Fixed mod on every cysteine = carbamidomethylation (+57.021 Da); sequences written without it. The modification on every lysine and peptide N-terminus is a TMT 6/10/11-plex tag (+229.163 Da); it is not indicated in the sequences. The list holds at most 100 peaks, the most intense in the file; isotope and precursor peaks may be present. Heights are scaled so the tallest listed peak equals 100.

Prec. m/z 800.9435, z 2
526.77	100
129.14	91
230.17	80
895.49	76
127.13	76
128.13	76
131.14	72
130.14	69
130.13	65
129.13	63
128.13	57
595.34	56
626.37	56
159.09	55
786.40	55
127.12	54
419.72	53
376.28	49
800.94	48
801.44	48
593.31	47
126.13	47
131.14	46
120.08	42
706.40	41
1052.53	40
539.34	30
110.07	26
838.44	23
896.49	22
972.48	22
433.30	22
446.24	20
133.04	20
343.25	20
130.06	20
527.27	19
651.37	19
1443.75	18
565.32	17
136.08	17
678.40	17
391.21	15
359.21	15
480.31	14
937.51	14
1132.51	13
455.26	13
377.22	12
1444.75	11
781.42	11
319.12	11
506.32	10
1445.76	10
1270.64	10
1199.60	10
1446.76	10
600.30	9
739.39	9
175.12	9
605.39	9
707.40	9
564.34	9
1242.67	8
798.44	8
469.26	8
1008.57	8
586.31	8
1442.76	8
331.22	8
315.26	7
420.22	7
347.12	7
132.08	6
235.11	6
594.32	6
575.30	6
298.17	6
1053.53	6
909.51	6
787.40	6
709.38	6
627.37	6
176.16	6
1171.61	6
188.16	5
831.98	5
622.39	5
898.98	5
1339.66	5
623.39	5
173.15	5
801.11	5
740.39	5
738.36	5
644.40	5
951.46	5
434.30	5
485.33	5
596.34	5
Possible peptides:
1. ESFLPFSMGK (confidence 0.99)
Modifications: only the fixed ones
Chemical formula: C69[13C]8H119N13[15N]2O19S
Monoisotopic mass: 1599.8736 Da
Neutral mass: 1599.872 Da
Matched peaks:
- F immonium, 120.08
- reporter ion, 126.13
- reporter ion, 127.12
- reporter ion, 127.13
- reporter ion, 128.13
- reporter ion, 128.13
- reporter ion, 129.13
- reporter ion, 129.14
- reporter ion, 130.13
- reporter ion, 130.14
- reporter ion, 131.14
- reporter ion, 131.14
- tag ion, 230.17
- a1, 331.22
- b1, 359.21
- y1, 376.28
- y5-NH3^2+, 391.21
- y2, 433.30
- y2 isotope, 434.30
- b2, 446.24
- y3, 564.34
- a3, 565.32
- b3-H2O, 575.30
- b3, 593.31
- b3 isotope, 594.32
- y4, 651.37
- a4, 678.40
- b4, 706.40
- b4 isotope, 707.40
- y5, 798.44
- precursor^2+, 800.94
- precursor^2+ isotope, 801.44
- y6, 895.49
- y6 isotope, 896.49
- y7, 1008.57
- y9, 1242.67
Apparently also in the isolation window: LHDWGVDFACWCSYK (3+), giving b2 480.31, y2 539.34, b3 595.34, y3 626.37, b4 781.42, y4 786.40, b5 838.44, b6 937.51, y5 972.48, b7 1052.53, y6 1132.51, b8 1199.60, b9 1270.64

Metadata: Sample source (organism): Mus musculus. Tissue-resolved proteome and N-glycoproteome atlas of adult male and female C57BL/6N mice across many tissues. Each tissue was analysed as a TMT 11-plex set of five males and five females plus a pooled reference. Sample details: strain: C57BL/6N; sex: male and female mixed in TMT set. Proteolysis: trypsin. Fragment spectra were generated by HCD and measured on Orbitrap Exploris 240.